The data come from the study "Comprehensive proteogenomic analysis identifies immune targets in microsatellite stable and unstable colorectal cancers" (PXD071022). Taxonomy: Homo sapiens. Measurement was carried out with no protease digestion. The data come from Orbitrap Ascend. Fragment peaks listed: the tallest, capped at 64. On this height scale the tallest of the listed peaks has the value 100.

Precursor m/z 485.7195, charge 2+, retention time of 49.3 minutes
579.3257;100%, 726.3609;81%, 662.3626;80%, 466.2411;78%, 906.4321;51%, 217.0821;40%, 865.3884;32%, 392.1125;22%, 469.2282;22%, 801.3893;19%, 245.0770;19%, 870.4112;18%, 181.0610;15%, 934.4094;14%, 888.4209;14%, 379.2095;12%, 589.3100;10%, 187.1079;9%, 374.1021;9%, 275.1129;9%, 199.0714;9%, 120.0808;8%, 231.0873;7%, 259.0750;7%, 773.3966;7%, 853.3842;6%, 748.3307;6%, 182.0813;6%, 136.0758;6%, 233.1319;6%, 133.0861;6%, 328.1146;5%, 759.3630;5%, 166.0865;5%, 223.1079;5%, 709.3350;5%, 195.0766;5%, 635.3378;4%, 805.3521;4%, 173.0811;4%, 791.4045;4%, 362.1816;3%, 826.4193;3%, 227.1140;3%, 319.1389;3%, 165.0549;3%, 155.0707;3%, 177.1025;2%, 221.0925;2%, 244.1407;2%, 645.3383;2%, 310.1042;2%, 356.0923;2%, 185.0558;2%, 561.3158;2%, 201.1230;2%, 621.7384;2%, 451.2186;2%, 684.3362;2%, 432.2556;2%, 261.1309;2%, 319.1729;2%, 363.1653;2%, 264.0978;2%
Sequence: DEM[Oxidation]LSRGF (99%)
Modified residues: oxidation on M3 | Precursor error: +1.9 ppm | Matched intensity: 60% | Bond coverage: 6 of 7 | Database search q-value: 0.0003
Interpreted peaks: 120.0808 is immonium F, 166.0865 is y1, 201.1230 is internal-LS, 217.0821 is a2, 223.1079 is y2, 244.1407 is internal-SR, 245.0770 is b2, 328.1146 is b3-CH4SO, 362.1816 is y3-NH3, 374.1021 is b3-H2O, 379.2095 is y3, 392.1125 is b3, 466.2411 is y4, 561.3158 is y5-H2O, 579.3257 is y5, 662.3626 is y6-CH4SO, 684.3362 is b6-CH4SO, 709.3350 is y6-NH3, 726.3609 is y6, 748.3307 is b6, 791.4045 is y7-CH4SO, 805.3521 is b7